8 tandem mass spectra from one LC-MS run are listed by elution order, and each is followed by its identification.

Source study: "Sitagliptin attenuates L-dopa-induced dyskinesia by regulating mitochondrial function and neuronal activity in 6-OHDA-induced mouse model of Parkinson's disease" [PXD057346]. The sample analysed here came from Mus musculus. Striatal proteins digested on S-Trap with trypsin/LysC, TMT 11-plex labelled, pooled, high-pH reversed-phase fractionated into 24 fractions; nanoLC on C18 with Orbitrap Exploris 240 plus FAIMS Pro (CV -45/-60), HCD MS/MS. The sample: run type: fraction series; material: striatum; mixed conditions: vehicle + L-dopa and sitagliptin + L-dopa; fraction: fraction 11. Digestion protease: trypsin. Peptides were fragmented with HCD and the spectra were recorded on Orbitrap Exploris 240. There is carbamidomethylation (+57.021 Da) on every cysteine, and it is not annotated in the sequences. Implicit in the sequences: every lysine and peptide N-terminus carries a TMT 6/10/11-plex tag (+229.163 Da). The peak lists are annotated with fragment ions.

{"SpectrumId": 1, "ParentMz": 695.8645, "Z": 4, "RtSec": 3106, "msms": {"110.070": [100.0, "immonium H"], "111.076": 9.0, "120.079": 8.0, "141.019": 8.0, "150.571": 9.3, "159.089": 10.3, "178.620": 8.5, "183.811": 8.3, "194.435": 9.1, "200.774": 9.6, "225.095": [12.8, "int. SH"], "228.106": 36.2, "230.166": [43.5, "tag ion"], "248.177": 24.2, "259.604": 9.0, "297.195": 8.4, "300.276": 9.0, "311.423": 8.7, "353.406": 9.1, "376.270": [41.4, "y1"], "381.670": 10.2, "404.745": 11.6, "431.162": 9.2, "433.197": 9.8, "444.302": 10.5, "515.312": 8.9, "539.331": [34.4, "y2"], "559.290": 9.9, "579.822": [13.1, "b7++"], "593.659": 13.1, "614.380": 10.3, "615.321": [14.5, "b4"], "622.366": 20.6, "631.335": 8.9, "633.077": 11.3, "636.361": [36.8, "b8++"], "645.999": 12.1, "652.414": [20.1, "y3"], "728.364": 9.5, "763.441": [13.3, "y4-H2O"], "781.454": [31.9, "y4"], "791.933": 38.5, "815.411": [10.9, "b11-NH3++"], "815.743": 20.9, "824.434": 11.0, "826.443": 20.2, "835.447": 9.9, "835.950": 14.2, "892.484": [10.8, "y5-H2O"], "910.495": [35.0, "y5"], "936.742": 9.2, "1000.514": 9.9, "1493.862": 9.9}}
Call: EGAQKEGLM[Oxidation]LDSHEELYK (fairly high, 90%)

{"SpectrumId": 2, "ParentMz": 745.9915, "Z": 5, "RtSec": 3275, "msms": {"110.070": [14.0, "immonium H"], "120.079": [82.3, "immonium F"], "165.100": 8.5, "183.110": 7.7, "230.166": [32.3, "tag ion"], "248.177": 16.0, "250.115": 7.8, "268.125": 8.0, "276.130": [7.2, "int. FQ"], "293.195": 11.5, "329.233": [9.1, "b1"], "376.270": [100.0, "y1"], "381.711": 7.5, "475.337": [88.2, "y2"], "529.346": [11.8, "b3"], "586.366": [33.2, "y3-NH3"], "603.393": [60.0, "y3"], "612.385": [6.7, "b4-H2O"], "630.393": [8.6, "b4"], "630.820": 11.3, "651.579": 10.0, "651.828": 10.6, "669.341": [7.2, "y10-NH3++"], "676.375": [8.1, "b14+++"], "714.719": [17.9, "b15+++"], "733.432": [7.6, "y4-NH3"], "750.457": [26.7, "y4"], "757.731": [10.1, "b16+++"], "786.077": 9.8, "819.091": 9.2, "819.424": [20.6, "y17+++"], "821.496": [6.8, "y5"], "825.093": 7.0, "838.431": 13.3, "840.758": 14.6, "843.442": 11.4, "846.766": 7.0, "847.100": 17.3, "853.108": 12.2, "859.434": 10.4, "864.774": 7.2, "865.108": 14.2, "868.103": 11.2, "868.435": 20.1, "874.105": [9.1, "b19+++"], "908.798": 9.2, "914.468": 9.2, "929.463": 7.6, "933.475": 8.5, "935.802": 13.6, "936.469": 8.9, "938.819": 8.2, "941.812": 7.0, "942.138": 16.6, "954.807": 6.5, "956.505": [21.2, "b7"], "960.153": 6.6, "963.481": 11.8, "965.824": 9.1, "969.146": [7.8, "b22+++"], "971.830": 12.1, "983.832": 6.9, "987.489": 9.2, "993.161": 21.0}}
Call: VTVTNPDTGRYVHKDETM[Oxidation]TPSTAFQVK (high, 99%)

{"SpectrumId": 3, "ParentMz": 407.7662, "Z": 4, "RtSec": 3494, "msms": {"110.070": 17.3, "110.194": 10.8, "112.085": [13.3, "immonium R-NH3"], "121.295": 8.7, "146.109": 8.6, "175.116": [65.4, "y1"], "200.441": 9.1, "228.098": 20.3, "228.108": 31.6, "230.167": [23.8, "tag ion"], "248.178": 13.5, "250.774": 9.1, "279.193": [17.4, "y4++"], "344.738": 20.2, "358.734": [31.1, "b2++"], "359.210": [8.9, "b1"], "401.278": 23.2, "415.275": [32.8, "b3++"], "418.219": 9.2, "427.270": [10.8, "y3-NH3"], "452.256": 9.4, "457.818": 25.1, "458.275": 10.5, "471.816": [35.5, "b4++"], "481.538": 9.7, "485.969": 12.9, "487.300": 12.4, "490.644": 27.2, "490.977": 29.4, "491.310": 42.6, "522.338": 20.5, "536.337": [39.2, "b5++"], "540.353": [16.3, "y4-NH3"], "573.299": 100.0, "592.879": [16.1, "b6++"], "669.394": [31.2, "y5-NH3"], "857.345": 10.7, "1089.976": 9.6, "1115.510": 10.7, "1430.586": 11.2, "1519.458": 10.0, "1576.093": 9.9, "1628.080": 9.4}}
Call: EKLLELIRR (high, 99%)

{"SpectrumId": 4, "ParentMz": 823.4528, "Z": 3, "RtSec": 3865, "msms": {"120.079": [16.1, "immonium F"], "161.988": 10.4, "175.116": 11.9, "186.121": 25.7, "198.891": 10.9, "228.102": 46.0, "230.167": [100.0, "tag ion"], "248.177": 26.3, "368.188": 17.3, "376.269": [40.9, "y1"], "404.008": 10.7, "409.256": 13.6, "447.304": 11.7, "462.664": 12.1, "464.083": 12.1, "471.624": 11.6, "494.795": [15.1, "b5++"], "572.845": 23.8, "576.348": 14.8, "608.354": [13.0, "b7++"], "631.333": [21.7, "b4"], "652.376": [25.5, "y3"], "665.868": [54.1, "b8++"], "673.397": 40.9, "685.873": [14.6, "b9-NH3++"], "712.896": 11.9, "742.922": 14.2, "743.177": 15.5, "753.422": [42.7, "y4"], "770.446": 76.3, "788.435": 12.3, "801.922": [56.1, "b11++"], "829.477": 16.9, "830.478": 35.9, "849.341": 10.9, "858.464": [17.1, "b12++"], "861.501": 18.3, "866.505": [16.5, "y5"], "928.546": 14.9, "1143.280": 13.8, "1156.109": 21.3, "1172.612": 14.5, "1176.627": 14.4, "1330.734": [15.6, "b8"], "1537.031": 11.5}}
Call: GNMVKLNDGSQITFEK (fairly high, 90%)

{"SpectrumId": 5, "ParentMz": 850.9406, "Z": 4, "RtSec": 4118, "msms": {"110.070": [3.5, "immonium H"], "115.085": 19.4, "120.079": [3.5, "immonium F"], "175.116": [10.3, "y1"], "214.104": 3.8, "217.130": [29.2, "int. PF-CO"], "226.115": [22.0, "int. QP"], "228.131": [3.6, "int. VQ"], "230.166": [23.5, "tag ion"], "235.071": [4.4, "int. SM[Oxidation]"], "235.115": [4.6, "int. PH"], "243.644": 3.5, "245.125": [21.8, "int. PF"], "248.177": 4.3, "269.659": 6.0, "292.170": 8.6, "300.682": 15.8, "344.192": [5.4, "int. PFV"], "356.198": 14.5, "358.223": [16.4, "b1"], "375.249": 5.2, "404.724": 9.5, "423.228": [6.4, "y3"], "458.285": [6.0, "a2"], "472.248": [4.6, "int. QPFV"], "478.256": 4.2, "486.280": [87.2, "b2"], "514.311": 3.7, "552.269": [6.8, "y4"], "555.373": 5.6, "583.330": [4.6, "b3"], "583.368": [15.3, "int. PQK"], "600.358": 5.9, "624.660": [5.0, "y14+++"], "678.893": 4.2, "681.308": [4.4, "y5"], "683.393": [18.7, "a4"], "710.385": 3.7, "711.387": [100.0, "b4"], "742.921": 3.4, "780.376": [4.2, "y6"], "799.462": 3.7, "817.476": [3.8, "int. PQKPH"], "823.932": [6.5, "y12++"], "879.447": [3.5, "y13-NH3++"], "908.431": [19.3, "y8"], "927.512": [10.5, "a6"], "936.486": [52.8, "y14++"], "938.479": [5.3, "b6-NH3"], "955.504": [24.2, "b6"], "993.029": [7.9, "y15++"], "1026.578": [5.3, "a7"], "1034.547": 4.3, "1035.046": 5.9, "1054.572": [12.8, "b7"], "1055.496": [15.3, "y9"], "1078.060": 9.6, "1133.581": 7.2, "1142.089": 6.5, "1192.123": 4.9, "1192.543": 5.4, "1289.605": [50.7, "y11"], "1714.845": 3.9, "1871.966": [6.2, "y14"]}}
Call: QQPQPFVQSM[Oxidation]LPQKPHFGAVEETFR (high, 99%)

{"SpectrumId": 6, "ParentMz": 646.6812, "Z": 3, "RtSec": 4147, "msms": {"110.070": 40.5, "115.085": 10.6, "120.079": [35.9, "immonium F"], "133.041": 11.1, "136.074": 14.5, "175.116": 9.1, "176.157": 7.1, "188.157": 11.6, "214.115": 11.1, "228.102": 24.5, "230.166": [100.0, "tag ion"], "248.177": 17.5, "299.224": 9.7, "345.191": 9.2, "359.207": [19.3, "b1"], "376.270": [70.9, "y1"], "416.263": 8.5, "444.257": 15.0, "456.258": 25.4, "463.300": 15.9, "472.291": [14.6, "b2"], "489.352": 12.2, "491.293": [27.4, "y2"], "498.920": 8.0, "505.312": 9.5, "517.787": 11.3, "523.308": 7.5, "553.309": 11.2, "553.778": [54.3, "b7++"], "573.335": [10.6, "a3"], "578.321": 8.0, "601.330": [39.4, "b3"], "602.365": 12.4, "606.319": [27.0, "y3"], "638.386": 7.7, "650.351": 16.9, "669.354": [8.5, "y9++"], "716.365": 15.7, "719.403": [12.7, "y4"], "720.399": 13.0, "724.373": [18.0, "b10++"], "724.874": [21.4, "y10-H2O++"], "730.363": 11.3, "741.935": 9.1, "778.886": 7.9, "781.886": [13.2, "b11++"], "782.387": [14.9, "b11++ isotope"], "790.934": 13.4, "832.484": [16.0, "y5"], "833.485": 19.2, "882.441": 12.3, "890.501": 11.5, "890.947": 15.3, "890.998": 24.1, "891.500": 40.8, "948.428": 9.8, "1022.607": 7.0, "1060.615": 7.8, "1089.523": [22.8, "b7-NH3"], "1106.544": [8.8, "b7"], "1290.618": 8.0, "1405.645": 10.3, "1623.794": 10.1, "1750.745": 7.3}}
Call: ELEFRSDLIDDK (high, 99%)

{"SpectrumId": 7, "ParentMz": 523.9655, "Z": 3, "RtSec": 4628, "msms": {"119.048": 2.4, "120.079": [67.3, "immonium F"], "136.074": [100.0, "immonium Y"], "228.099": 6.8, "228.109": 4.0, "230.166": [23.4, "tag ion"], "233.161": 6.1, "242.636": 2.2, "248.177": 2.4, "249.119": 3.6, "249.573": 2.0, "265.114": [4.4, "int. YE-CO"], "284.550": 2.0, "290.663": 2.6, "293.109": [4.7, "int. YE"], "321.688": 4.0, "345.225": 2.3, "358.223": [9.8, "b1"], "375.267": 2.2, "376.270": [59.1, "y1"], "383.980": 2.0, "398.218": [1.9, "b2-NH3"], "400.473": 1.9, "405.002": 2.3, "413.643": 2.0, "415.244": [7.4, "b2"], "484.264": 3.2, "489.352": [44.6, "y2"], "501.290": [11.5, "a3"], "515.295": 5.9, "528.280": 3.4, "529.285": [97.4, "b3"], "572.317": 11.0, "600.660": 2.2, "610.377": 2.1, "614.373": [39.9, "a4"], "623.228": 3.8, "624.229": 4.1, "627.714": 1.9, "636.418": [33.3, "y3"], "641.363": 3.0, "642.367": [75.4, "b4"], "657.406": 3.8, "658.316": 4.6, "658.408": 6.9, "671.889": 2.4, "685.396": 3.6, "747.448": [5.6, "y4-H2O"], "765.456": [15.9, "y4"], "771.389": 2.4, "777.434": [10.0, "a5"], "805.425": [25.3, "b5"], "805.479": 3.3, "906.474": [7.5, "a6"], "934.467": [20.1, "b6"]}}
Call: QGNLYEFLK (high, 99%)

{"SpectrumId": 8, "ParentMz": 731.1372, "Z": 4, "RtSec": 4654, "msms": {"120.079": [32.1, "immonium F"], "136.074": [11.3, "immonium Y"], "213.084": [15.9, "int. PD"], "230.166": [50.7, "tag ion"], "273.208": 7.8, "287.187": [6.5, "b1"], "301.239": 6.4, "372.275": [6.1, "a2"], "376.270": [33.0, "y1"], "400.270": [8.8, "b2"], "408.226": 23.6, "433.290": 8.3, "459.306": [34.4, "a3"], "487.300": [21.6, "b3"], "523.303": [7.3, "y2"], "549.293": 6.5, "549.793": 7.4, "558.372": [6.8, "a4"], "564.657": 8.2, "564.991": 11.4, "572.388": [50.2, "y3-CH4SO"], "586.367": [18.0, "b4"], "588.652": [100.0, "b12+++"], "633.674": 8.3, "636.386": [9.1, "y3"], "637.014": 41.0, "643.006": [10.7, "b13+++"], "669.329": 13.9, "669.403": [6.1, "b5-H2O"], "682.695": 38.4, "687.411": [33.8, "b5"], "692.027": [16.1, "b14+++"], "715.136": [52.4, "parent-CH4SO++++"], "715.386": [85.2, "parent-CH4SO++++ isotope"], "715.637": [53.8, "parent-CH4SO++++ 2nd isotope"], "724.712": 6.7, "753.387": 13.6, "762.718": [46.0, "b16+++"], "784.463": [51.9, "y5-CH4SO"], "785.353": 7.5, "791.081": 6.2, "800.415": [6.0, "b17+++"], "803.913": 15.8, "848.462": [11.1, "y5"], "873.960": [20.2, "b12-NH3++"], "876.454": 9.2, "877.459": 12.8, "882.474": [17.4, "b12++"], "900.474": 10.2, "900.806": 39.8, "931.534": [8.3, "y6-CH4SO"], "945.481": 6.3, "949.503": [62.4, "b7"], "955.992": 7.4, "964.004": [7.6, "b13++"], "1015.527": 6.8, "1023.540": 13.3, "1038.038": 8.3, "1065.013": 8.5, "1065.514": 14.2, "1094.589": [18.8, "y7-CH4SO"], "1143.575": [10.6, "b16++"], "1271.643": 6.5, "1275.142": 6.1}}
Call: GLSVTFDGKREDYFPDLM[Oxidation]K (high, 99%)